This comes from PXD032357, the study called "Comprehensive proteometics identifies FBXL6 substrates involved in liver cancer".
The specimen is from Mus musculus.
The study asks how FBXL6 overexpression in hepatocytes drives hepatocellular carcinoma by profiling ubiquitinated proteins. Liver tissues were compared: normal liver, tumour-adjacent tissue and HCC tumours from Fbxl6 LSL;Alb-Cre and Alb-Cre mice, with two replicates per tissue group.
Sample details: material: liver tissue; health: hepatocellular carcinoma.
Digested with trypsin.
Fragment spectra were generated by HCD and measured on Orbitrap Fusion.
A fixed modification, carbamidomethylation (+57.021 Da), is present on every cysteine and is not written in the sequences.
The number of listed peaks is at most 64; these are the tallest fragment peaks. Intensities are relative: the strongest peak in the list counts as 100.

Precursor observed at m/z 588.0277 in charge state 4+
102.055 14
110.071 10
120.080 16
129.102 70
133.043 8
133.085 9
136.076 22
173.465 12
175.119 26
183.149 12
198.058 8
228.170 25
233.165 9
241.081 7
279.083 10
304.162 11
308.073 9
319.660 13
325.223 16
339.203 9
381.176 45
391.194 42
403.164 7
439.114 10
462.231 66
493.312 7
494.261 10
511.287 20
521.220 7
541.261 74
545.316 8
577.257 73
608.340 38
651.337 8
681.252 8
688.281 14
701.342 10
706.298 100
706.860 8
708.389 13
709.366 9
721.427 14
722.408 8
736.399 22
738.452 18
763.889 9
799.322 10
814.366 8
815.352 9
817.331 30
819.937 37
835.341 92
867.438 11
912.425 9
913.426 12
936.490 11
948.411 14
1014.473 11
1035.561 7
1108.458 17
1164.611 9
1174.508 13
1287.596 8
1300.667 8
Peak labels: 175.119: y1, 304.162: y2, 391.194: y3, 462.231: y4, 577.257: y5, 706.298: y6, 835.341: y7, 1108.458: y9, 228.170: b2, 325.223: b3, 493.312: b5, 608.340: b6, 721.427: b7, 701.342: b11(2+), 817.331: y7-18, 1014.473: b17-18(2+), 279.083: int(M[Oxidation]M), 381.176: int(PPAD), 403.164: int(CLE), 439.114: int(M[Oxidation]MC), 494.261: int(PPADL), 521.220: int(K[GG]M[Oxidation]M), 681.252: int(K[GG]M[Oxidation]MC), 736.399: int(PPADLK[GG]), 102.055: Imm-E, 133.043: Imm-C(cam)
Likeliest peptide: KVPPADLK[GG]M[Oxidation]MCLEEDASER [about even] / KVPPADLK[GG]MM[Oxidation]CLEEDASER [about even]
Taxon: Mus musculus
Measured neutral mass: 2348.082 Da